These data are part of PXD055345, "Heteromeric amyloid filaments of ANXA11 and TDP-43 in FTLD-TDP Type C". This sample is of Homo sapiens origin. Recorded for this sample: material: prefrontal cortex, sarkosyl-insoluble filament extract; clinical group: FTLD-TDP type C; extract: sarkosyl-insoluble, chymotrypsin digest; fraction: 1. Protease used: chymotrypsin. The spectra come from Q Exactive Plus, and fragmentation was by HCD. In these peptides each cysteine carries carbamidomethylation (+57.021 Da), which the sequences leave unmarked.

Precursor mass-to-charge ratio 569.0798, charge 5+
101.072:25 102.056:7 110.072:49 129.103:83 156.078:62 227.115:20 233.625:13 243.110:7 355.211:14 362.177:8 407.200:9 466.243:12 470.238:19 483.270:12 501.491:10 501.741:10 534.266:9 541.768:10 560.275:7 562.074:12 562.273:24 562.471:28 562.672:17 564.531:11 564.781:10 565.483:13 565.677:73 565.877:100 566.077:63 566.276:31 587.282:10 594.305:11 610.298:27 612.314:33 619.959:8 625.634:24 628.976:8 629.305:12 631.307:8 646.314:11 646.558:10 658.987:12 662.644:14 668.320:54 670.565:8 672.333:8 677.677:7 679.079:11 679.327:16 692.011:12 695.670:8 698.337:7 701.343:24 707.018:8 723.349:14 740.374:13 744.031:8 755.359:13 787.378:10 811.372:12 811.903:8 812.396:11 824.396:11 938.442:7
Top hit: KNQSESHKQAQENLHDQVQEQKAH
ID confidence: 0.99
PTMs: none
Molecular formula: C116H185N41O43
Calculated mass: 2840.3550 Da
Share of listed intensity explained: 67%
From protein: Early endosome antigen 1 (EEA1, Q15075)
Residues: 585-608
Measured neutral mass: 2840.363 Da
Termini: one end was not made by the enzyme
Order taken from the database: K1-Q3, S4-E5, S6-H7, A10-E12
Fragment annotation: {"immonium Q": 101.072, "immonium E": 102.056, "immonium H": 110.072, "y1": 156.078, "y2": 227.115, "y4-NH3++": 233.625, "internal NQ": 243.110, "y3": 355.211, "y6-NH3++": 362.177, "y10+++": 407.200, "y4-NH3": 466.243, "b8++": 470.238, "y4": 483.270, "b9++": 534.266, "y9++": 541.768, "prec-H2O^5": 565.483, "prec-NH3^5": 565.677, "prec-NH3^5 M+1": 565.877, "prec-NH3^5 M+2": 566.077, "prec-NH3^5 M+3": 566.276, "b5": 587.282, "y5-H2O": 594.305, "y10++": 610.298, "y5": 612.314, "b16+++": 625.634, "b17+++": 668.320, "y17+++": 677.677, "b12++": 698.337, "b18+++": 701.343, "y6": 740.374, "b19+++": 744.031, "b13++": 755.359, "b7": 811.372, "b14++": 811.903, "y21+++": 824.396}